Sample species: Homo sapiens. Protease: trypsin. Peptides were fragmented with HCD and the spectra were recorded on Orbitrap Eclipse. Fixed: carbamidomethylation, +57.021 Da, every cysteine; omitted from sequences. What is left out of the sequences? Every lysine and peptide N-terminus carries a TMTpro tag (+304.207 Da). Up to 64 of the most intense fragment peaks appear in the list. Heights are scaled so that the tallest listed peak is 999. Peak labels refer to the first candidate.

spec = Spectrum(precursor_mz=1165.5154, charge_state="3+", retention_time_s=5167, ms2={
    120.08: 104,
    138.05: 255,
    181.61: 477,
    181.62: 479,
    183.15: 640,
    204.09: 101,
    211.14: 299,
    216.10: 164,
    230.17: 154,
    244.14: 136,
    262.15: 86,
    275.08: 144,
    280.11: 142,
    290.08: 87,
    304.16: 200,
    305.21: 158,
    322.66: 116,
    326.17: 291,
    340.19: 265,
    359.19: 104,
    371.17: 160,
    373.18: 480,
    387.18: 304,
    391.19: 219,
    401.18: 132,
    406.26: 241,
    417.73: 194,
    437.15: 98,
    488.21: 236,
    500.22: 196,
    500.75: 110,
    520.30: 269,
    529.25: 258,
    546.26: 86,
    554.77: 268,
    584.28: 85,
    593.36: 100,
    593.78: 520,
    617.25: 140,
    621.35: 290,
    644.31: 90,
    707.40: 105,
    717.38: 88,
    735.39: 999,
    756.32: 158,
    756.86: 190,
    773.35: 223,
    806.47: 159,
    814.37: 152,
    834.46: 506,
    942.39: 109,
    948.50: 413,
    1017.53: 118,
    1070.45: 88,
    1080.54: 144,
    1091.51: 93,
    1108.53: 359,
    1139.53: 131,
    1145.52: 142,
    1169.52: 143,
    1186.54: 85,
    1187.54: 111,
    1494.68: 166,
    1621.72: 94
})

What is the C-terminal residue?
Glutamate (E).

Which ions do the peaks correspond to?
304.16 (y2 +RE), 406.26 (b1 +T), 520.30 (b2 +N), 621.35 (b3 +T), 735.39 (b4 +N), 834.46 (b5 +V), 948.50 (b6 +N), 1108.53 (b7 +C), 373.18 (y3-H3PO4), 488.21 (y4-H3PO4), 617.25 (y5-H3PO4), 773.35 (y6-H3PO4), 387.18 (y6-H3PO4++), 1186.54 (y10-H3PO4), 593.78 (y10-H3PO4++), 717.38 (b4-H2O), 1091.51 (b7-NH3), 593.36 (a3), 707.40 (a4), 806.47 (a5), 1080.54 (a7), 183.15 (int PI-CO), 211.14 (int PI), 216.10 (int NT), 275.08 (int NC), 290.08 (int EC), 326.17 (int PLD), 340.19 (int PIE), 371.17 (int CPI), 401.18 (int DRE), 437.15 (int ECF), 500.22 (int CPIE), 120.08 (Imm-F), 305.21 (cleaved tag), 1187.54 (y10-H3PO4 13C)

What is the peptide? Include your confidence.
TNTNVNCPIECFMPLDVQADREDS(ph)RE [0.99]